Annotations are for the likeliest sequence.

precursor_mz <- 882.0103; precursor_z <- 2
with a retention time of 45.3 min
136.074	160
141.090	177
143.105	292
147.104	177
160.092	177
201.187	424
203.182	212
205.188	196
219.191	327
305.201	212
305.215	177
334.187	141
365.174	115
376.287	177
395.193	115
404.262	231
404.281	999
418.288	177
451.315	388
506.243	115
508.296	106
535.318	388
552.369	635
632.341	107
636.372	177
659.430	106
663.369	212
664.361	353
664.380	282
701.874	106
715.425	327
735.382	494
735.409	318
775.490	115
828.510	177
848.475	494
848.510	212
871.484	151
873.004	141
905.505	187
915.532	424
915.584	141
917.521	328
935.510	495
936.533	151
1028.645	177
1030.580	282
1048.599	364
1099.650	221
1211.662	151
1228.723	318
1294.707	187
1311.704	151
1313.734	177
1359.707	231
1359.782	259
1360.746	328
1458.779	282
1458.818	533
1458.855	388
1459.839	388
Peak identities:
y1 +K(itraq8): 451.315
y2 +T: 552.369
y3 +Y: 715.425
y4 +L: 828.510
y5 +S: 915.532
y6 +L: 1028.645
y7 +A: 1099.650
y8 +E: 1228.723
b1 +(itraq8)-V: 404.281
b2 +M: 535.318
b3 +E: 664.361
b4 +A: 735.409
b5 +L: 848.475
b6 +S: 935.510
b7 +L: 1048.599
b8 +Y: 1211.662
b6-H2O: 917.521
b7-H2O: 1030.580
b9-H2O: 1294.707
a1: 376.287
a3: 636.372
parent-H2O 2+: 873.004
Imm-Y: 136.074
Putative IDs: {"(itraq8)-VMEALSLYTK(itraq8)": 0.99}
Chemical formula: C66[13C]14H135N17[15N]2O22S
Monoisotopic mass: 1762.0160 Da
Error: -5.7 ppm
Share of listed intensity explained: 48%
Bond coverage: 9 of 9
From protein: Signal transducing adapter molecule 1 (Stam, P70297)
Residues: 364-373
Protein's organism: Mus musculus
Observed mass: 1762.006 Da
Residues the ladder does not order: none

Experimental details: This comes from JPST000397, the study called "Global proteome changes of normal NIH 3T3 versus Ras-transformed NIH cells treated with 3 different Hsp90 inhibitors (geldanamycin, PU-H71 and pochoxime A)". The sample material stems from Mus musculus. Recorded for this sample: material: cultured fibroblast cells; time: 24 h treatment; medium: DMEM with 10% fetal bovine serum; mixed in run: normal NIH-3T3 and Ras-transformed NIH-3T3 cells treated with vehicle (DMSO), geldanamycin, PU-H71 or pochoxime A. The sample was digested using trypsin. Measurements were performed with TripleTOF 5600 as the instrument.